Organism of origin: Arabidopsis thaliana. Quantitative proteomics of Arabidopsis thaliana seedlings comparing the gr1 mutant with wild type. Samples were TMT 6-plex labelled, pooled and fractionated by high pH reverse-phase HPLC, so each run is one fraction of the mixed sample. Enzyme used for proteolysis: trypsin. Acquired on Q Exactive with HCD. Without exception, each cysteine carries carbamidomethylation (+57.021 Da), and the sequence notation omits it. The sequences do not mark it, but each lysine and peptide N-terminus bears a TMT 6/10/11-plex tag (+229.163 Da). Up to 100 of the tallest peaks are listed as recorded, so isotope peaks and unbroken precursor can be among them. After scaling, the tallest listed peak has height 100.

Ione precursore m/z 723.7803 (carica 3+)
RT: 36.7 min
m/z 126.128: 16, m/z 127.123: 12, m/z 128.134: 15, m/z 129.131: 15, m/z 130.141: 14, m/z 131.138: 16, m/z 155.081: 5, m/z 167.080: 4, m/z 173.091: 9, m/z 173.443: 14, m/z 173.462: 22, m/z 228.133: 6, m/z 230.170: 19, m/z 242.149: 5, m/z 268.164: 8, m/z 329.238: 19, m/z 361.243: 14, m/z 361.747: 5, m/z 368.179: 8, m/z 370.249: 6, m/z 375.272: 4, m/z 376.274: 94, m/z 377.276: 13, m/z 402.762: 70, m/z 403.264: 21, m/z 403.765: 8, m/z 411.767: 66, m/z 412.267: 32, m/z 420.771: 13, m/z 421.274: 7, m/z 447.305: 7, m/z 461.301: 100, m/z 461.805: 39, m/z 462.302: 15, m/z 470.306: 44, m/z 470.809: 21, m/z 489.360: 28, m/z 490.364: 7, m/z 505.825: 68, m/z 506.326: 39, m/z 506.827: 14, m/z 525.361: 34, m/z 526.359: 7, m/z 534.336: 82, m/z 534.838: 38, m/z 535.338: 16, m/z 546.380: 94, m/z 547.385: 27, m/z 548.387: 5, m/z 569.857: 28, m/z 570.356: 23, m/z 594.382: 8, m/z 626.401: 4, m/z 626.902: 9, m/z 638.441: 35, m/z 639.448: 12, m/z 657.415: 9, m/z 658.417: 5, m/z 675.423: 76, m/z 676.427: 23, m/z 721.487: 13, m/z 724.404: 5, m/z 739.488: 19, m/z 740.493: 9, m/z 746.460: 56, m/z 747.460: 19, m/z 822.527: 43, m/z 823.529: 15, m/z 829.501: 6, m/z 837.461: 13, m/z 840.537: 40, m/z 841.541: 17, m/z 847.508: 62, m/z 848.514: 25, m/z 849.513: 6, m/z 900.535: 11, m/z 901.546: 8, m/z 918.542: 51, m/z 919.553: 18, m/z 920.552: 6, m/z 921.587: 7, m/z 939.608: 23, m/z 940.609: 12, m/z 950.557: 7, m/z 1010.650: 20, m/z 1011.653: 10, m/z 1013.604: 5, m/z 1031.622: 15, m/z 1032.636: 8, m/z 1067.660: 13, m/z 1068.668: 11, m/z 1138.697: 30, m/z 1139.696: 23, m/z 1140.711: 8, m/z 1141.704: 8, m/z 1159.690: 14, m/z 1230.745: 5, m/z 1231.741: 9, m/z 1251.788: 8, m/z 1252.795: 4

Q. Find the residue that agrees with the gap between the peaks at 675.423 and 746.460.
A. Measured gap 71.037 versus residue mass 71.037: a match to alanine (A).

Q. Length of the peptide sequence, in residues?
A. Length: 18 residues.

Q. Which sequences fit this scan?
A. VPVITTVAGALATAEGIK - 0.99

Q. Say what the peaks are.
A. [(546.380, "y3+"), (376.274, "y1+"), (675.423, "y4+"), (847.508, "y6+"), (746.460, "y5+"), (918.542, "y7+"), (822.527, "b6-H2O+"), (840.537, "b6+"), (638.441, "b4+"), (525.361, "b3+"), (1138.697, "b10+"), (489.360, "y2+"), (547.385, "y3+ iso1"), (848.514, "y6+ iso1"), (939.608, "b7+"), (676.427, "y4+ iso1"), (1139.696, "b10+ iso1"), (1010.650, "b8+"), (230.170, "tag ion"), (747.460, "y5+ iso1"), (329.238, "b1+"), (739.488, "b5+"), (919.553, "y7+ iso1"), (841.541, "b6+ iso1"), (126.128, "reporter"), (131.138, "reporter"), (129.131, "reporter"), (823.529, "b6-H2O+ iso1"), (128.134, "reporter"), (1031.622, "y8+"), (130.141, "reporter"), (1159.690, "y10+"), (377.276, "y1+ iso1"), (721.487, "b5-H2O+"), (1067.660, "b9+"), (639.448, "b4+ iso1"), (127.123, "reporter"), (940.609, "b7+ iso1"), (900.535, "y7-H2O+"), (1068.668, "b9+ iso1"), (1011.653, "b8+ iso1"), (657.415, "y4-H2O+"), (173.091, "int AT"), (740.493, "b5+ iso1"), (901.546, "y7-H2O+ iso1"), (1251.788, "b11+"), (921.587, "b7-H2O+"), (526.359, "b3+ iso1"), (490.364, "y2+ iso1"), (849.513, "y6+ iso2"), (829.501, "y6-H2O+"), (920.552, "y7+ iso2"), (228.133, "int VAG"), (658.417, "y4-H2O+ iso1"), (242.149, "int GAL"), (548.387, "y3+ iso2"), (1013.604, "y8-H2O+"), (155.081, "int AT-H2O"), (1252.795, "b11+ iso1")]

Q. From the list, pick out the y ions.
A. y1, y2, y3, y4, y5, y6, y7, y8 and y10.

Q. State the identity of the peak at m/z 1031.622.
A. The ion observed at m/z 1031.622 is y8+. It represents the last 8 residues (LATAEGIK), charge 1+.

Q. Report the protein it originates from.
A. Carbamoyl phosphate synthase arginine-specific large chain, chloroplastic (CARB, Q42601), residues 1144 to 1161; number of other genes with the same peptide: 3.

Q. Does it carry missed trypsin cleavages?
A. None were missed.